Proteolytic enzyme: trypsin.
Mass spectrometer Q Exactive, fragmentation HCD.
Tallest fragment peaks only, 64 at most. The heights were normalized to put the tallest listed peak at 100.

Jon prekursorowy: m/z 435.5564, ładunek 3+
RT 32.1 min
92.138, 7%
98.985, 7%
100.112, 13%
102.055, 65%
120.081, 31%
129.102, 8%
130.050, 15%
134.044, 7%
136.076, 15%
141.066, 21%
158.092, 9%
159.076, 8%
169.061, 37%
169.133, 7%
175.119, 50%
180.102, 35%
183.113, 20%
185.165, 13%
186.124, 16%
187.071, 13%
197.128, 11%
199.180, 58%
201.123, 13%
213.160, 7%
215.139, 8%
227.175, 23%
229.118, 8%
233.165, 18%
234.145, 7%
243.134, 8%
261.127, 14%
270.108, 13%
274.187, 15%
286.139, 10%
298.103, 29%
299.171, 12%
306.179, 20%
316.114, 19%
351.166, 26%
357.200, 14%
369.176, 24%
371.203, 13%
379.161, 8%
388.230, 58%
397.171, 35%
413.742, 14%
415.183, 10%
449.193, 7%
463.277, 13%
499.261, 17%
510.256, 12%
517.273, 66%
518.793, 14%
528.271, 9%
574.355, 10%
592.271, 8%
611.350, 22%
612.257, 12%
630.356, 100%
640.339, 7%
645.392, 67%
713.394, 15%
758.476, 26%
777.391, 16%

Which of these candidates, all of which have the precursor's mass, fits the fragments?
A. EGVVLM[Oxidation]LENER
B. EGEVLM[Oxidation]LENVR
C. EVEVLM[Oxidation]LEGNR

Option B.

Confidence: confident
Peak assignments: y_1 at 175.119, y_2 at 274.187, y_3 at 388.230, y_4 at 517.273, y_5 at 630.356, y_6 at 777.391, b_2 at 187.071, b_3 at 316.114, b_4 at 415.183, b_5 at 528.271, y_1-NH3 at 158.092, y_3-NH3 at 371.203, y_4-H2O at 499.261, y_6-CH4SO at 713.394, b_2-H2O at 169.061, b_3-H2O at 298.103, b_4-H2O at 397.171, b_5-H2O at 510.256, a_1 at 102.055, a_2 at 159.076, internal VL-CO at 185.165, internal EV-CO at 201.123, internal VL at 213.160, internal LE-CO at 215.139, internal EV at 229.118, internal LE at 243.134, internal LM[Oxidation] at 261.127, internal GEV at 286.139